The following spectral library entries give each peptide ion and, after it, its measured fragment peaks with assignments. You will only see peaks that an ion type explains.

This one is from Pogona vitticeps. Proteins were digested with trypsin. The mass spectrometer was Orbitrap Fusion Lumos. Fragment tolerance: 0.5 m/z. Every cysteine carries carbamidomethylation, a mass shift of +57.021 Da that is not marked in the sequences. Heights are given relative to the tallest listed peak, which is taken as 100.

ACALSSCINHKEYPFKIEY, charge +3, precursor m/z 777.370
204.15 10 a2
232.13 25 b2
293.16 7 y2-H2O
303.17 30 b3
552.28 8 y4
734.31 5 y11²⁺
754.12 14 y18³⁺
759.30 10 b13-H2O²⁺ or b13-NH3²⁺
771.59 7 precursor-H2O³⁺
796.42 16 y6
871.14 13 y13²⁺
914.64 28 y14²⁺
949.11 13 y15-H2O²⁺
958.20 92 y15²⁺
1005.62 11 y16-H2O²⁺
1014.74 67 y16²⁺
1050.24 100 y17²⁺
1088.56 6 y8
1130.31 5 y18²⁺
1216.66 9 y9
1353.72 7 y10
1467.79 8 y11
Match probability: 0.99

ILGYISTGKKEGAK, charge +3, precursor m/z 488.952
199.22 20 a2
227.21 6 b2
275.23 2 y3
453.42 8 y9²⁺
509.99 13 y10²⁺
560.40 2 b5
591.49 8 y11²⁺
611.03 9 y12-H2O²⁺
620.05 100 y12²⁺
676.61 48 y13²⁺
717.45 7 y7
818.49 8 y8
905.56 27 y9
1018.60 6 y10
Match probability: 0.99

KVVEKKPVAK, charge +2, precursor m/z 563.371
210.26 2 b2-H2O
211.28 3 b2-NH3
218.27 10 y2
228.25 7 b2
309.35 3 b3-H2O
327.32 7 b3
414.35 21 y4
450.12 32 y8²⁺
456.37 6 b4
490.68 20 b9²⁺ or y9-H2O²⁺
499.63 57 y9²⁺
524.44 4 y5-H2O
542.45 13 y5
554.38 27 precursor-H2O²⁺
584.45 11 b5
653.47 3 y6-NH3
670.47 18 y6
712.52 13 b6
799.55 34 y7
890.64 2 b8-H2O
898.63 100 y8
908.65 16 b8
961.67 2 b9-H2O
979.69 20 b9
997.66 42 y9
Match probability: 0.99

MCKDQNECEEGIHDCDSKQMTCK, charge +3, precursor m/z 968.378
292.12 16 b2
307.27 14 y2
535.18 15 b4
539.27 12 y4
667.41 12 y5
705.44 44 y11²⁺
761.80 15 y12²⁺
777.27 13 b6
790.29 15 y13²⁺ or y19³⁺
795.35 12 y6
816.45 12 b13²⁺
871.66 61 y21³⁺
873.98 17 b14²⁺
882.43 28 y7
919.48 34 y15²⁺
925.05 60 y22³⁺
945.08 12 b15-H2O²⁺
962.49 100 precursor-H2O³⁺
999.55 22 y16²⁺
1011.60 19 b16²⁺
1064.17 25 y17²⁺
1119.12 18 b18²⁺
1121.20 40 y18²⁺
1157.51 28 y9
1195.44 16 b9
1233.75 30 y20-H2O²⁺
1242.80 95 y20²⁺
1272.54 44 y10
1290.26 15 b21-H2O²⁺
1306.80 62 y21²⁺
1324.54 13 b10
1409.59 35 y11
1494.58 17 b12
Match probability: 0.99

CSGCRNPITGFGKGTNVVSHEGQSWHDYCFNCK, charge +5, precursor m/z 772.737
368.36 17 b6²⁺
416.65 16 b7²⁺
572.45 9 y8²⁺
728.36 10 y5
735.35 33 b6
769.49 47 precursor-H2O⁵⁺
801.58 19 y12²⁺
832.25 7 b7
852.11 12 y21³⁺
854.62 18 b16²⁺
891.42 16 y6
904.15 25 b17²⁺
934.51 21 y14²⁺
938.73 34 y24³⁺
945.42 16 b8
953.48 9 b18²⁺
972.72 100 y25³⁺
978.11 35 y15²⁺
1006.46 21 y7
1027.66 13 y16²⁺
1046.46 10 b9
1103.56 9 b10
1143.47 11 y8
1213.24 23 y20²⁺
Match probability: 0.99